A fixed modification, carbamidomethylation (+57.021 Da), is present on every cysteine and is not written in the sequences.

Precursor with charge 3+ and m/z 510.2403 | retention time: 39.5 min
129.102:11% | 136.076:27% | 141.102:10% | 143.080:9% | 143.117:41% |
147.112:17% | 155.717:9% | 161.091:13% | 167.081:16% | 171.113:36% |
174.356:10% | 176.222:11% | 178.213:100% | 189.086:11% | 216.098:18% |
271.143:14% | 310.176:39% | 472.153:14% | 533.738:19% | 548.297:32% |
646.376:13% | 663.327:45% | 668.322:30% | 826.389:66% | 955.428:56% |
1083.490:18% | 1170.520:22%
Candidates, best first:
1) VASTSQEYDK(+114.04)MR - near certain
Chemical formula: C62H101N19O24S; Calculated monoisotopic mass: 1527.6988 Da; Share of listed intensity explained: 57%; Cleavages seen: 7 of 11; From protein: Cyclin-G-associated kinase (GAK, O14976); Protein positions: 608-619; Organism: Homo sapiens; Observed mass: 1527.699 Da; Order not fixed by the main ion series: V1-A2, S3-T4, K10-R12
Annotated peaks:
136.076: imm. Y
143.117: a2
161.091: int ST-28
171.113: b2
189.086: int ST
216.098: int SQ
533.738: y7-17^2
548.297: y3
663.327: y4
826.389: y5
955.428: y6
1083.490: y7
1170.520: y8

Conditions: Sampled organism(s): Homo sapiens. Recorded for this sample: strain: HEK293T; material: cells; genotype: mysterin RING finger mutant (H4014N) overexpression; extract: K-ε-GG ubiquitin remnant peptide enrichment. Proteolytic enzyme: trypsin. Acquisition details: instrument Orbitrap Fusion Lumos, fragmentation HCD.